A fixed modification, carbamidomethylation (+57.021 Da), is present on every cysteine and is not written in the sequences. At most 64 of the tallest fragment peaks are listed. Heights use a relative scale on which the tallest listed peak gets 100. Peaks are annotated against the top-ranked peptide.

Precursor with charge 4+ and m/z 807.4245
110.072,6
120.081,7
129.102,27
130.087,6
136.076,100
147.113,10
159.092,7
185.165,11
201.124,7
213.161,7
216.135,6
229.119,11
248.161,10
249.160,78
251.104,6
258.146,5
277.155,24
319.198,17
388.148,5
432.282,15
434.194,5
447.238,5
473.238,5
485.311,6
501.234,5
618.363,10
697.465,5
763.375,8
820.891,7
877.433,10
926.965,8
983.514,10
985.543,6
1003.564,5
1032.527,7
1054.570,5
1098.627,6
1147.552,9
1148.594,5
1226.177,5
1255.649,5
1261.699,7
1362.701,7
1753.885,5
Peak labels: 147.113 y1+ +K, 248.161 y2+ +T, 319.198 y3+ +A, 432.282 y4+ +L, 618.363 y5+ +W, 1032.527 y8+ +YNH, 1147.552 y9+ +D, 763.375 y12++ +YSK, 820.891 y13++ +D, 877.433 y14++ +L, 926.965 y15++ +V, 983.514 y16++ +L, 277.155 b2+ +YL, 1148.594 b11+, 129.102 y1-H2O+, 130.087 y1-NH3+, 249.160 a2+, 185.165 int LV-CO, 201.124 int LD-CO, 213.161 int LV, 216.135 int SK, 229.119 int LD, 251.104 int YS, 258.146 int SGL, 388.148 int ESNG, 110.072 H immonium, 136.076 Y immonium, 159.092 W immonium
Candidate: YLESNGIKVSGLLVLDYSKDYNHWLATK
ID confidence: very strong
Lower-ranked matches: none close
Formula: C149H228N36O44 | Theoretical neutral mass: 3225.6710 Da | Precursor mass error: -0.7 ppm | Bond coverage: 14 of 27 | From protein: Carbamoyl-phosphate synthase [ammonia], mitochondrial (CPS1, P31327) | Location: 120-147 | Taxon: Homo sapiens | Neutral mass: 3225.669 Da | Order taken from the database: Y1-L2, E3-G11, Y17-K19, Y21-H23

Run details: The analysed material came from Homo sapiens. Protein cleavage by trypsin. The fragmentation method was HCD.